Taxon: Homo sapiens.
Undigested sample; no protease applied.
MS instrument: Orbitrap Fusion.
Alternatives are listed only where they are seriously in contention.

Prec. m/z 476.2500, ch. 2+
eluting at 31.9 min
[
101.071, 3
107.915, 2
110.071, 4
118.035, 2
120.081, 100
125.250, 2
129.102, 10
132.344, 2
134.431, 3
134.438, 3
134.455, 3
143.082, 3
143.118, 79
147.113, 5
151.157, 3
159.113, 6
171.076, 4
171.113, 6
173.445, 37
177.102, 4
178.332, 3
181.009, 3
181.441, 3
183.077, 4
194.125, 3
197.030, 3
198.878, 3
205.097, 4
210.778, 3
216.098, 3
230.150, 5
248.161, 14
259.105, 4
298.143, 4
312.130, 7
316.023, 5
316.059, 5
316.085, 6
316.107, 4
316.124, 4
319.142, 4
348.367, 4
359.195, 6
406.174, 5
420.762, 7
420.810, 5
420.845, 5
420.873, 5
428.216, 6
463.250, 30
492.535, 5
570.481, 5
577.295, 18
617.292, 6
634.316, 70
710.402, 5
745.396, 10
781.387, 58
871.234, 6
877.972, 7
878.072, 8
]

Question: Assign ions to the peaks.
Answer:
147.113 → y1
248.161 → y2
463.250 → y4
577.295 → y5
634.316 → y6
781.387 → y7
171.113 → b2
129.102 → y1-H2O
230.150 → y2-H2O
359.195 → y3-NH3
617.292 → y6-NH3
143.118 → a2
177.102 → internal-FG-CO
205.097 → internal-FG
216.098 → internal-SQ
259.105 → internal-GNS
319.142 → internal-FGN
406.174 → internal-FGNS
101.071 → imm. Q
120.081 → imm. F

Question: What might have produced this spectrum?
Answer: GLFGNSQTK, 99%

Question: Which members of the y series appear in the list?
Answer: y1, y2, y4, y5, y6 and y7.

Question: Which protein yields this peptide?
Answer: Nuclear pore complex protein Nup98-Nup96 (NUP98, P52948), residues 50 to 58.